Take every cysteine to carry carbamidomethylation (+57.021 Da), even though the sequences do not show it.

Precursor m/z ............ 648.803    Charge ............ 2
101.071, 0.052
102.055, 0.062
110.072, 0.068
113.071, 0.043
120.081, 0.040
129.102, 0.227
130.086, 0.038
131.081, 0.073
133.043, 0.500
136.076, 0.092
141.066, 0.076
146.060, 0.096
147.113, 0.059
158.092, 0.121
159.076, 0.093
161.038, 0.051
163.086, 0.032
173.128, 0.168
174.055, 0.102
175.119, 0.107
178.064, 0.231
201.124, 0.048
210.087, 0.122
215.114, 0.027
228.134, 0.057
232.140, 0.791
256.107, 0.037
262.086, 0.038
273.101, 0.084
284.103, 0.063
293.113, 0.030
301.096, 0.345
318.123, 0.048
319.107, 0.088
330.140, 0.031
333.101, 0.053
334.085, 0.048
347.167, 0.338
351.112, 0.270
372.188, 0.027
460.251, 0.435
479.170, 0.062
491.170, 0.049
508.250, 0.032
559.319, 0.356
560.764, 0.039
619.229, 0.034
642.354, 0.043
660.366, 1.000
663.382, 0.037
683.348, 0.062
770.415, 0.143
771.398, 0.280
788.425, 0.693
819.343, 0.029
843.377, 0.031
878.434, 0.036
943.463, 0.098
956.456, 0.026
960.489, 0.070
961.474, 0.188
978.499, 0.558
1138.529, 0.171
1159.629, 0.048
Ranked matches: {"GTCW(+3.99)QTVIDGR": 0.90}
PTMs: oxidation to kynurenine on W4
Calculated monoisotopic mass: 1295.5928 Da
Backbone bonds with an ion: 9 of 10
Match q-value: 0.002
Measured neutral mass: 1295.591 Da
Peak annotations:
175.12 → y1
232.14 → y2
347.17 → y3
460.25 → y4
559.32 → y5
660.37 → y6
788.43 → y7
978.50 → y8
1138.53 → y9
159.08 → b2
319.11 → b3
158.09 → y1-NH3
215.11 → y2-NH3
330.14 → y3-NH3
642.35 → y6-H2O
770.42 → y7-H2O
771.40 → y7-NH3
960.49 → y8-H2O
961.47 → y8-NH3
560.76 → y9-H2O^2+
141.07 → b2-H2O
301.10 → b3-H2O
491.17 → b4-H2O
619.23 → b5-H2O
819.34 → b7-H2O
131.08 → a2
173.13 → int TV-CO
201.12 → int TV
262.09 → int TC
351.11 → int CW(+3.99)
479.17 → int CW(+3.99)Q
101.07 → immonium Q
133.04 → immonium C(cam)

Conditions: The sample derives from Homo sapiens. Conditions of this sample: material: right atrium biopsy; clinical group: mitral valve regurgitation; fraction: 1. enzyme=trypsin. Measured on Q Exactive (HCD).